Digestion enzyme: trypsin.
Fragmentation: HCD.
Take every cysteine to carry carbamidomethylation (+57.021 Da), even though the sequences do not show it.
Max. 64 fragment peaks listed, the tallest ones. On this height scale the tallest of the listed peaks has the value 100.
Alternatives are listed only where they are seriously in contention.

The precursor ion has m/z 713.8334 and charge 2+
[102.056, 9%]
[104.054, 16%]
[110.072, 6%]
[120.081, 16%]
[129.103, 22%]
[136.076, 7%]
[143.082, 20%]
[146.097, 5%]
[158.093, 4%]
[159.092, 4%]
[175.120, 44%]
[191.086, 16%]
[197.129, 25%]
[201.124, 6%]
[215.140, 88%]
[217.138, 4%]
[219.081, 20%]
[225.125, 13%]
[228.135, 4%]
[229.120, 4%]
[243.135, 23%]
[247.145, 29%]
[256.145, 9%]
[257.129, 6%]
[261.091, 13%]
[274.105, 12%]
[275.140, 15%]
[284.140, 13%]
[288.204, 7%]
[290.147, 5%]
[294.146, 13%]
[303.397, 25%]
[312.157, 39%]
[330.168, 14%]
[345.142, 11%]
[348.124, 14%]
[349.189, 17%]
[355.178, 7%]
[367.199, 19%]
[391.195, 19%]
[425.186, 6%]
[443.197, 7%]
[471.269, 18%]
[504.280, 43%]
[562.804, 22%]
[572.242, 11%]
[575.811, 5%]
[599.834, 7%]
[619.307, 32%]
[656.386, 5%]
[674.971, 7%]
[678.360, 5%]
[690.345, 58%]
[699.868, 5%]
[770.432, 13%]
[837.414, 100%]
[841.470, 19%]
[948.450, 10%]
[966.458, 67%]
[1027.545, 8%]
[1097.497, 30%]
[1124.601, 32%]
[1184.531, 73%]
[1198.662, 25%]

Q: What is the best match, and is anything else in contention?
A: ELSMEFADITDR (0.99)

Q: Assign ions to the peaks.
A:
837.41 → y7
215.14 → a2
1184.53 → y10
966.46 → y8
690.35 → y6
175.12 → y1
504.28 → y4
312.16 → b3-H2O
619.31 → y5
1097.50 → y9
243.14 → b2
219.08 → SM internal
391.20 → y3
191.09 → SM-CO internal
120.08 → imm. F
104.05 → imm. M
330.17 → b3
348.12 → SME internal
225.13 → b2-H2O
261.09 → ME internal
572.24 → b5-H2O
948.45 → y8-H2O
102.06 → a1
443.20 → b4-H2O
201.12 → LS internal
290.15 → y2
158.09 → y1-NH3
229.12 → DI internal

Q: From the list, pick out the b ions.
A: b2 and b3.

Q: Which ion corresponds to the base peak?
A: The peak at m/z 837.414 comes from y7, that is, the last 7 residues (FADITDR), charge 1+.